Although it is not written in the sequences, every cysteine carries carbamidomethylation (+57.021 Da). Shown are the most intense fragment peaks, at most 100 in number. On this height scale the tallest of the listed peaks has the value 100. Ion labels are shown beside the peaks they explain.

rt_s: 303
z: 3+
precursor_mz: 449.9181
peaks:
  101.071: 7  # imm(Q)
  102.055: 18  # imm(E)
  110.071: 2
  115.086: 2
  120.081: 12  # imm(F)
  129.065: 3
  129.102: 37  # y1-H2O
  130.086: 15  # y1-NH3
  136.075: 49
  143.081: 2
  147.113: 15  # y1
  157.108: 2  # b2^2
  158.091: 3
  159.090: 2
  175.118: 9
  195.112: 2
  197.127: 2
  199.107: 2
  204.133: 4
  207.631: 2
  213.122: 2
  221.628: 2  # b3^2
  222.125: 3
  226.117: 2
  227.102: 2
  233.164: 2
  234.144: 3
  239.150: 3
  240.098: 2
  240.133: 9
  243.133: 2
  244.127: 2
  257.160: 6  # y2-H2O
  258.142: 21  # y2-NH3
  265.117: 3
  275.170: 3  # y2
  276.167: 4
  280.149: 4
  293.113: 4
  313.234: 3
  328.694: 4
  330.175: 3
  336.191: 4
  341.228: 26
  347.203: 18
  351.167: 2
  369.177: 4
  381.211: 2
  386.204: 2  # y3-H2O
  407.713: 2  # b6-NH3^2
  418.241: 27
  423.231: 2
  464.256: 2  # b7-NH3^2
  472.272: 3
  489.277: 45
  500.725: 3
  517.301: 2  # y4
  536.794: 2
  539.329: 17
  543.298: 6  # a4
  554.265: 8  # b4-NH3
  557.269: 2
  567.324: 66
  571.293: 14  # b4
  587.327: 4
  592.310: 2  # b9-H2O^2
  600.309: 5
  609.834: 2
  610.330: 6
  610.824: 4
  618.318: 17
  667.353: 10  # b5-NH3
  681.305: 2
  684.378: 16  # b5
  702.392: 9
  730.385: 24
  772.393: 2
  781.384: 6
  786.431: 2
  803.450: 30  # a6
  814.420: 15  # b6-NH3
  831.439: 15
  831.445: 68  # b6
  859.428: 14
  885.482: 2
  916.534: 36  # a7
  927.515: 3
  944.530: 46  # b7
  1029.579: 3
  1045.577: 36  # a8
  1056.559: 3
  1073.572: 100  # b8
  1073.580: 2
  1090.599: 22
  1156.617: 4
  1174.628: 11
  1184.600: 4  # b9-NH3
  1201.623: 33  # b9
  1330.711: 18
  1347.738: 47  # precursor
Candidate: RREELFIEQK
Estimated probability: 99%
Modified residues: none; Theoretical neutral mass: 1346.7306 Da; Cleavages seen: 8 of 9; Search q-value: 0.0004

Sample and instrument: Conditions of this sample: material: cells. Digest: trypsin. Mass spectrometer used: Orbitrap Fusion Lumos.